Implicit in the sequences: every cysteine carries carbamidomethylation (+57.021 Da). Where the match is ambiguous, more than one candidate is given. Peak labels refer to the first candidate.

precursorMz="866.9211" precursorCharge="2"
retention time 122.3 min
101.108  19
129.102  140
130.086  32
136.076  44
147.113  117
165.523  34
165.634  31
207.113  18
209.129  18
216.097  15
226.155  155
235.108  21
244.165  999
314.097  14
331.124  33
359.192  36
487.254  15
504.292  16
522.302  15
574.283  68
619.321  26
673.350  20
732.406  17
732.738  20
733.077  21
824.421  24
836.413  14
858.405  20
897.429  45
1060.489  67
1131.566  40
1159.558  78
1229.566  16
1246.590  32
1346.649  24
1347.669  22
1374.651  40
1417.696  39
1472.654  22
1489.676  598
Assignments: 147.113 (y1); 244.165 (y2); 359.192 (y3); 487.254 (y4); 574.283 (y5); 673.350 (y6); 836.413 (y7); 235.108 (b2); 504.292 (b4); 619.321 (b5); 897.429 (b7); 1060.489 (b8); 1159.558 (b9); 1246.590 (b10); 1374.651 (b11); 1489.676 (b12); 129.102 (y1-H2O); 130.086 (y1-NH3); 226.155 (y2-H2O); 1472.654 (b12-NH3); 207.113 (a2); 1131.566 (a9); 1346.649 (a11); 858.405 (prec-NH3^2); 216.097 (internal-SQ); 331.124 (internal-SQD); 101.108 (Imm-K); 136.076 (Imm-Y)
Best match: AYLRDFMYVSQDPK
Reliability: 99%
PTMs: none
Elemental formula: C79H117N19O23S
Theoretical neutral mass: 1731.8290 Da
Backbone bonds with an ion: 10 of 13
From protein: Trifunctional enzyme subunit beta, mitochondrial (HADHB, P55084)
Protein positions: 335-348
Organism: Homo sapiens
Residues the ladder does not order: A1-Y2, L3-R4, F6-M7

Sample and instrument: Derived from Homo sapiens. Conditions of this sample: material: brain; extract: sarkosyl-insoluble fraction; clinical group: Parkinson's disease; method: label-free LC-MS/MS, Q Exactive Plus. The proteins underwent trypsin digestion. Fragmentation type: HCD.